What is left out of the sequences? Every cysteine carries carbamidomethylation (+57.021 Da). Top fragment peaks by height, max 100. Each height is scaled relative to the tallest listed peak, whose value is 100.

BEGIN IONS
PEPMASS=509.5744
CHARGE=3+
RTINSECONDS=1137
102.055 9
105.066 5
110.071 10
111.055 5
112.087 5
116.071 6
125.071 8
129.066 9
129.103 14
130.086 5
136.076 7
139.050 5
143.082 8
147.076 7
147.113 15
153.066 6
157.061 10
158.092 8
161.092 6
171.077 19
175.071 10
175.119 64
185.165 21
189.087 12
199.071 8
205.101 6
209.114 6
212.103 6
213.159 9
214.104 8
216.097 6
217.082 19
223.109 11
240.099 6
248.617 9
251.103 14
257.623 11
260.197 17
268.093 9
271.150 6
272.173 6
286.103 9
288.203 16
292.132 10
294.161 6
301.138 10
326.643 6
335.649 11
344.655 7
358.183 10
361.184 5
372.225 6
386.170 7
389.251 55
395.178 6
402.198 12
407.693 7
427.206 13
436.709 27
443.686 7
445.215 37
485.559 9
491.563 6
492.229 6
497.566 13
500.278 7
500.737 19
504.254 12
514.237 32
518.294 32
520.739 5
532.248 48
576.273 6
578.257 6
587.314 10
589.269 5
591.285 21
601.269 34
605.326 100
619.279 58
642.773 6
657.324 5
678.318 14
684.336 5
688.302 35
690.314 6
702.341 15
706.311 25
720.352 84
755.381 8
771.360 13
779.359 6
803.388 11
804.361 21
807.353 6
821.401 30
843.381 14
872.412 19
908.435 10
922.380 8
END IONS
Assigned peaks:
* 175.119 = y1 +R
* 288.203 = y2 +L
* 389.251 = y3 +T
* 518.294 = y4 +E
* 605.326 = y5 +S
* 720.352 = y6 +D
* 821.401 = y7 +T
* 908.435 = y8 +S
* 271.150 = b2 +RN
* 358.183 = b3 +S
* 445.215 = b4 +S
* 223.109 = b4 2+
* 532.248 = b5 +S
* 619.279 = b6 +S
* 706.311 = b7 +S
* 807.353 = b8 +T
* 922.380 = b9 +D
* 158.092 = y1-NH3
* 372.225 = y3-NH3
* 500.278 = y4-H2O
* 587.314 = y5-H2O
* 294.161 = y5-H2O 2+
* 702.341 = y6-H2O
* 803.388 = y7-H2O
* 402.198 = y7-H2O 2+
* 427.206 = b4-H2O
* 214.104 = b4-H2O 2+
* 514.237 = b5-H2O
* 257.623 = b5-H2O 2+
* 601.269 = b6-H2O
* 301.138 = b6-H2O 2+
* 688.302 = b7-H2O
* 344.655 = b7-H2O 2+
* 395.178 = b8-H2O 2+
* 504.254 = a5
* 591.285 = a6
* 678.318 = a7
* 779.359 = a8
* 147.076 = int. SS-CO
* 157.061 = int. SS-H2O
* 161.092 = int. ST-CO
* 171.077 = int. ST-H2O
* 175.071 = int. SS
* 189.087 = int. ST
* 199.071 = int. TD-H2O
* 217.082 = int. TD
* 102.055 = E immonium
* 112.087 = R-NH3 immonium
Putative IDs:
1. RNSSSSSTDSETLR | 0.99
Modified residues: none
Precursor error: +3.0 ppm
Bond coverage: 12 of 13
Species: Homo sapiens
Neutral mass: 1525.701 Da

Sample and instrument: The sample under study is from Homo sapiens. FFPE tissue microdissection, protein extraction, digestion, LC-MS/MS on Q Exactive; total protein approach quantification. Conditions of this sample: material: colorectal tissue, microdissected cells (FFPE); clinical group: adenoma. The protease used was trypsin. Dissociation method: HCD.